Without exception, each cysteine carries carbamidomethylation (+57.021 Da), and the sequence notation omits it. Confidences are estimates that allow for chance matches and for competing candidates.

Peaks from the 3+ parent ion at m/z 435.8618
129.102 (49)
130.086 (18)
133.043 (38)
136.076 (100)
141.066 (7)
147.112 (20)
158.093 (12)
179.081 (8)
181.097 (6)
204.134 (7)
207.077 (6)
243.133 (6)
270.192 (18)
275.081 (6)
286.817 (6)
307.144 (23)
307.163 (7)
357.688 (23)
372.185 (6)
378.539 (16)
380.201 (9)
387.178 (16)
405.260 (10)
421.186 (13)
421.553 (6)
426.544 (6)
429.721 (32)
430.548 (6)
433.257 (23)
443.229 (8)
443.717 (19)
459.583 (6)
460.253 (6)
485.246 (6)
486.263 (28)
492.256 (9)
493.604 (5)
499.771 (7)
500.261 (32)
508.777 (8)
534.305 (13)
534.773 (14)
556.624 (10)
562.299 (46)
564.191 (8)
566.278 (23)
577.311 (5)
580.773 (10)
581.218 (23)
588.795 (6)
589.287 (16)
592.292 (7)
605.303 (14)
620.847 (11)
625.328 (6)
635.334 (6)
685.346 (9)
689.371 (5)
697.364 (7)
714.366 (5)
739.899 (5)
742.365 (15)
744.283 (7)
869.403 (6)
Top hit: RLYEYCNCK
Conf.: almost certain, 99%
Other contenders: none close
Modifications: only the fixed ones
Elemental formula: C55H84N16O17S2
Precursor error: -0.5 ppm
Matched intensity: 45%
Bonds covered: 7 of 8
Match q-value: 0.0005
Neutral mass: 1304.564 Da
Order not shown by the fragments: R1-L2
Peak labels: 129.102 (y1-H2O), 130.086 (y1-NH3), 133.043 (immonium C(cam)), 136.076 (immonium Y), 147.112 (y1), 270.192 (b2), 307.144 (y2), 405.260 (a3), 421.186 (y3), 433.257 (b3), 534.305 (a4), 562.299 (b4), 564.191 (y4-NH3), 581.218 (y4), 744.283 (y5)

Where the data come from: The protease used was trypsin. Data were collected with HCD fragmentation on Orbitrap Exploris 480.